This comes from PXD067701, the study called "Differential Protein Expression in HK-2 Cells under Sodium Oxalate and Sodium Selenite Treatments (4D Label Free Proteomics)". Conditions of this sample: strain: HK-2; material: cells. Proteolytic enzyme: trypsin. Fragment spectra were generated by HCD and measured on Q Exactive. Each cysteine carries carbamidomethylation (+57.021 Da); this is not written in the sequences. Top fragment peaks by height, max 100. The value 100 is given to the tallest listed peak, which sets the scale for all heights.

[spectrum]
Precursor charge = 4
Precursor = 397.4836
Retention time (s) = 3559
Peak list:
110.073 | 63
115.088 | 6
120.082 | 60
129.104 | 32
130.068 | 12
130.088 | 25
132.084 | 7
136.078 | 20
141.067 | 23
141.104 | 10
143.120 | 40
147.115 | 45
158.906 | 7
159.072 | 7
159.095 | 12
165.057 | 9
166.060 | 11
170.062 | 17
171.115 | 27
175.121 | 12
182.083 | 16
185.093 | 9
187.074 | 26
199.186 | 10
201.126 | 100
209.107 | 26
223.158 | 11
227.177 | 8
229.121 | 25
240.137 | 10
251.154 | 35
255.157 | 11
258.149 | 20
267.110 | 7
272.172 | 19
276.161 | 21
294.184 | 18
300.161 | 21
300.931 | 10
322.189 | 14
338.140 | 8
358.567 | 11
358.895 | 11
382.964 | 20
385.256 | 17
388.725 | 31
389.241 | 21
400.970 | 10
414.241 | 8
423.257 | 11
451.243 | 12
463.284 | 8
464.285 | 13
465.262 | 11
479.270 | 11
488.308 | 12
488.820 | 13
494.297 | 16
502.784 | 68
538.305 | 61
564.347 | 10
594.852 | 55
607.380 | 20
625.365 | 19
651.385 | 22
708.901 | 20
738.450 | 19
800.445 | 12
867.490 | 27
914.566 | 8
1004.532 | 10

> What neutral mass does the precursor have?
M = (m/z − 1.00728) × 4 = 1585.905 Da.

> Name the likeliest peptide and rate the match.
VADILAHEIHVLEK (99%)

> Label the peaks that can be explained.
y1+ = 147.115, y2+ = 276.161, y3+ = 389.241, y4+ = 488.308, y5+ = 625.365, y6+ = 738.450, y7+ = 867.490, y8++ = 502.784, y9++ = 538.305, y10++ = 594.852, y11++ = 651.385, y12++ = 708.901, b2+ = 171.115, y1-H2O+ = 129.104, y1-NH3+ = 130.088, y2-NH3++ = 130.068, b5-H2O+ = 494.297, a2+ = 143.120, a3+ = 258.149, internal AD = 187.074, internal DI-CO = 201.126, internal AH = 209.107, internal IH-CO = 223.158, internal IL = 227.177, internal DI = 229.121, internal IH = 251.154, internal HE = 267.110, internal LAH = 322.189, imm H = 110.073

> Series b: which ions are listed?
b2.

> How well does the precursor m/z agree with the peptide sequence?
Theoretical m/z 397.4780; mass error +14.2 ppm.

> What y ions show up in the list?
y1, y2, y3, y4, y5, y6, y7, y8, y9, y10, y11 and y12.

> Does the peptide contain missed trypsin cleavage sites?
There are none.